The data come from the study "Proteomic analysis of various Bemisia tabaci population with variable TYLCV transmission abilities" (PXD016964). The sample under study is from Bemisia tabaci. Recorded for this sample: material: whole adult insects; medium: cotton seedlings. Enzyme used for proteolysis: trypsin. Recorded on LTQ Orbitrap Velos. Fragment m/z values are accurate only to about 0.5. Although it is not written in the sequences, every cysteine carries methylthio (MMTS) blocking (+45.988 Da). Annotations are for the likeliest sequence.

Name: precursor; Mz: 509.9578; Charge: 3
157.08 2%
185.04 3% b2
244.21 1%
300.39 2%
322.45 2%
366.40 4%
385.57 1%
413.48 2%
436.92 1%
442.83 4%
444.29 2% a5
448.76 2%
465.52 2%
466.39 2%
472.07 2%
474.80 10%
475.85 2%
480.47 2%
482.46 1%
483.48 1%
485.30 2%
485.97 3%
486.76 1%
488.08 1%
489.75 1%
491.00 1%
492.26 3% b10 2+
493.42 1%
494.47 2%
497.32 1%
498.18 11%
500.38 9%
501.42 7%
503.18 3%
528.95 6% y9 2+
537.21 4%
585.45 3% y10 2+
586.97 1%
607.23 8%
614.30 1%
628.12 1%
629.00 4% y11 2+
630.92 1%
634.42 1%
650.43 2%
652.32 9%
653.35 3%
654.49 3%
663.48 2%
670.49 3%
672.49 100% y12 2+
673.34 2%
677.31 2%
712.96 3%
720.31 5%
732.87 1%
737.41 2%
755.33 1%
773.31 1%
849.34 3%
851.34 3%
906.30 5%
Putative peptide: AISSLNGLQVQNKR (0.99)
Mods: none | Molecular formula: C64H114N22O21 | Precursor error: -0.9 ppm | Backbone bonds with an ion: 5 of 13 | Taxon: Bemisia tabaci | Precursor neutral mass: 1526.852 Da | Order taken from the database: A1-I2, N6-V10, Q11-R14